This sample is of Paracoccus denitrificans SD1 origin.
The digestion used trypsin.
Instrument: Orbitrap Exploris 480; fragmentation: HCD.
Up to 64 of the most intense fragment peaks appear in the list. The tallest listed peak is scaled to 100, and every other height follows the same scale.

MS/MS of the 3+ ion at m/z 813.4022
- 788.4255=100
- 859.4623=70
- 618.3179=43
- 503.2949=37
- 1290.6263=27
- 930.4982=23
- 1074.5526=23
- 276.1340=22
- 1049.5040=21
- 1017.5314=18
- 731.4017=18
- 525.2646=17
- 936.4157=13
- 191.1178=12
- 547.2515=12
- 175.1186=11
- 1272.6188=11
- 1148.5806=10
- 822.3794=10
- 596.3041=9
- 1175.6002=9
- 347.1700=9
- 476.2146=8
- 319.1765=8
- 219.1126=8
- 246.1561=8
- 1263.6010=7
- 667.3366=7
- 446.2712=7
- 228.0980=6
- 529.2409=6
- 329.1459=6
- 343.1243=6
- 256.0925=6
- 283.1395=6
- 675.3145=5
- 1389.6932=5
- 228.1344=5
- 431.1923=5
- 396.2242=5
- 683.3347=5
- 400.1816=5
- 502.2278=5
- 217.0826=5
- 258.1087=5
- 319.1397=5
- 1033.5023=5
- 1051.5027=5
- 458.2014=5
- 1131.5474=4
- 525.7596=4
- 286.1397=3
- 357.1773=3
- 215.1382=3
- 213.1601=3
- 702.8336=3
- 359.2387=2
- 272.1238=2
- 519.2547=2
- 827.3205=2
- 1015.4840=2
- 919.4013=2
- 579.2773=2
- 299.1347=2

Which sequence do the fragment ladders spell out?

For precursor m/z 813.4022 and charge 3+: neutral mass 2437.185 Da.

Starting from water plus a proton (19.018), the y series reads from the C-terminus:
y1 175.1186: +156.1008 = R
y2 246.1561: +71.0375 = A
y3 359.2387: +113.0826 = L/I
y4 446.2712: +87.0325 = S
y5 503.2949: +57.0237 = G
y6 618.3179: +115.0230 = D
y7 731.4017: +113.0838 = L/I
y8 788.4255: +57.0238 = G
y9 859.4623: +71.0368 = A
y10 930.4982: +71.0359 = A
y11 1017.5314: +87.0332 = S
y12 1074.5526: +57.0212 = G
y13 1175.6002: +101.0476 = T
y14 1290.6263: +115.0261 = D
y15 1389.6932: +99.0669 = V
MH+ - last y ion: 1048.50 = a stretch that the mass alone does not identify

Beginning at a proton (1.007), read the b ions from the N-terminus:
b2 219.1126: +218.1053 = a gap that could be A + F
b3 276.1340: +57.0214 = G
b4 347.1700: +71.0360 = A
b5 476.2146: +129.0446 = E
b6 547.2515: +71.0369 = A
b ion 675.3145: +128.0630 = a gap that could be Q, or A + G
b ion 822.3794: +147.0649 = F
b ion 936.4157: +114.0363 = N
b ion 1049.5040: +113.0883 = L/I
b ion 1148.5806: +99.0766 = V
b ion 1263.6010: +115.0204 = D

The steps fix [218.1053]GAEA[128.0630]FNLVDTGSAAGLDGSLAR, where a mass stands for residues that they leave open. L stands for leucine or isoleucine, which have the same mass.

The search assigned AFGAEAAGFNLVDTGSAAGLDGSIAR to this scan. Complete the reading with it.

218.1053 = AF (calculated 218.106)
128.0630 = AG (calculated 128.059)
The whole peptide comes to 2437.187 Da, against 2437.185 measured.

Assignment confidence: 99%
Fragment ions:
y1 175.1186
a2 191.1178
LV internal 213.1601
DT internal 217.0826
b2 219.1126
NL internal 228.1344
y2 246.1561
GAE internal 258.1087
AEA internal 272.1238
b3 276.1340
GLD internal 286.1397
GFN internal 319.1397
a4 319.1765
GAEA internal 329.1459
b4 347.1700
AGLD internal 357.1773
y3 359.2387
y4 446.2712
b5-H2O 458.2014
b5 476.2146
y5 503.2949
a6 519.2547
b6-H2O 529.2409
b6 547.2515
y6 618.3179
b8 675.3145
y7 731.4017
y8 788.4255
b9 822.3794
y9 859.4623
b10-NH3 919.4013
y10 930.4982
b10 936.4157
y11 1017.5314
b11 1049.5040
y12 1074.5526
b12-NH3 1131.5474
b12 1148.5806
y13 1175.6002
b13 1263.6010
y14-H2O 1272.6188
y14 1290.6263
y15 1389.6932